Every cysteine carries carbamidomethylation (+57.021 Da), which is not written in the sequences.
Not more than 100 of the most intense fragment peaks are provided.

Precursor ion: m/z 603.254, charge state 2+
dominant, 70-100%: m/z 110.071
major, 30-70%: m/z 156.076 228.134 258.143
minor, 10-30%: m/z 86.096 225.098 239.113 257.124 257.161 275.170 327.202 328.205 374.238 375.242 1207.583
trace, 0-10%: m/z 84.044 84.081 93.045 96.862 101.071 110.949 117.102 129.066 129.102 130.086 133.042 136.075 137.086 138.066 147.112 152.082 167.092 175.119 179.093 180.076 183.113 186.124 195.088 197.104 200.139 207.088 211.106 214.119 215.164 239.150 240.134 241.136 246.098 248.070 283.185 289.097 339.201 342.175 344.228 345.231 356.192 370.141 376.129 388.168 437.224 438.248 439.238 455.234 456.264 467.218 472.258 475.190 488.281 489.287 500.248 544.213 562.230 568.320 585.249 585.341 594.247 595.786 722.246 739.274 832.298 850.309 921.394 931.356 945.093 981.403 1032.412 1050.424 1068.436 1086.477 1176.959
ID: HSSYSCQVTH
Conf.: 99%
Next best: none close
Modified residues: only the fixed ones | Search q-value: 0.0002 | Neutral mass: 1204.493 Da | Specificity: one end was not made by the enzyme
Peak annotations: Q-NH3 immonium = 84.044; Q immonium = 101.071; H immonium = 110.071; C(cam) immonium = 133.042; Y immonium = 136.075; y1-H2O+ = 138.066; y1+ = 156.076; a2+ = 197.104; b2-H2O+ = 207.088; b2+ = 225.098; y2-H2O+ = 239.113; y2+ = 257.124; y3+ = 356.192; internal SCQ = 376.129; y4-NH3+ = 467.218; b4+ = 475.190; b5-H2O+ = 544.213; b5+ = 562.230; precursor-H2O++ = 594.247; b6+ = 722.246; b7-H2O+ = 832.298; b7+ = 850.309; b8-H2O+ = 931.356; y8+ = 981.403; b9-H2O+ = 1032.412; b9+ = 1050.424; y9+ = 1068.436

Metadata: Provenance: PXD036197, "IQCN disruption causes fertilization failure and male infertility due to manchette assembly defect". Sample species: Mus musculus. Experimental condition: strain: C57BL/6J; material: testis; time: 8 weeks of age; extract: calmodulin immunoprecipitation eluate. Proteolysis was carried out with trypsin. The experiment used Q Exactive HF as its mass spectrometer. Processing: isotope clusters collapsed and converted to charge 1; other peaks left as measured.